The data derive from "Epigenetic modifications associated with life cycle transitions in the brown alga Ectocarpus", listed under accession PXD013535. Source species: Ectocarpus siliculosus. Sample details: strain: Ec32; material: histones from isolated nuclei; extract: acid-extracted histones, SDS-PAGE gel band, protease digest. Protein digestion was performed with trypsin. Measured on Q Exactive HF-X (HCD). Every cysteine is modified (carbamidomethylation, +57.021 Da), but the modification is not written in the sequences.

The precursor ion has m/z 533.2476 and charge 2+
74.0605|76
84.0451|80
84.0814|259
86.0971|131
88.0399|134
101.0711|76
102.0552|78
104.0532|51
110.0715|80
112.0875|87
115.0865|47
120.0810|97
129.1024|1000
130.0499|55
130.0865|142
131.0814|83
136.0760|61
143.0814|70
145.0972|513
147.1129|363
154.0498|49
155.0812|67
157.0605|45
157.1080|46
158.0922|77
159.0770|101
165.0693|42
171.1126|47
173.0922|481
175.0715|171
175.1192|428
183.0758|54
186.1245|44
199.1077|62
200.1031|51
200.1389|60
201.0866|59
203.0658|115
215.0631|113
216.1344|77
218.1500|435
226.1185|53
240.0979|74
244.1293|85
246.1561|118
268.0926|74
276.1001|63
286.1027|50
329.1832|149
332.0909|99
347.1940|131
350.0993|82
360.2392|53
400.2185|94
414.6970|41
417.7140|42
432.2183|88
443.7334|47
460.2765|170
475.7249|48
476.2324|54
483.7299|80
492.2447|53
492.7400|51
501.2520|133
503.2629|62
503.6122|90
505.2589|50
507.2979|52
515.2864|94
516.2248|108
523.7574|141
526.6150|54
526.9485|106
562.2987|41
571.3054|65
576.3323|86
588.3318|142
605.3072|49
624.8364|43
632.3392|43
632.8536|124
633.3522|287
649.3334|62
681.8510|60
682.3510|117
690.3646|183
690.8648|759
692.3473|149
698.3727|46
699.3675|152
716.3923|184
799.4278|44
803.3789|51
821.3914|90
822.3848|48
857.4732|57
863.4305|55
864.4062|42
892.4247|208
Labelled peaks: 84.0451 imm. E-H2O, 84.0814 imm. K-NH3, 86.0971 imm. L/I, 88.0399 a1, 101.0711 imm. Q, 102.0552 imm. E, 104.0532 imm. M, 129.1024 y1-H2O, 130.0865 y1-NH3, 147.1129 y1, 175.0715 a2, 200.1389 y2-H2O, 203.0658 b2, 218.1500 y2, 286.1027 b3-CH4SO, 329.1832 y3-H2O, 332.0909 b3-H2O, 347.1940 y3, 350.0993 b3, 400.2185 y7-CH4SO^2, 432.2183 y7^2, 460.2765 y4, 501.2520 precursor-CH4SO^2, 571.3054 y5-NH3, 588.3318 y5, 699.3675 y6-NH3, 716.3923 y6, 799.4278 y7-CH4SO, 863.4305 y7
Peptide: DSM(+15.99)QQLEAK
Confidence: confident, 99%
Next best: none close
PTMs: oxidation on M3; Elemental formula: C42H72N12O18S; Calculated monoisotopic mass: 1064.4808 Da; Mass error: -0.2 ppm; Intensity explained: 39%; Bonds covered: 7 of 8; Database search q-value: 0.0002; Protein's organism: Ectocarpus siliculosus; Observed mass: 1064.481 Da; Stretches of unproven order: D1-S2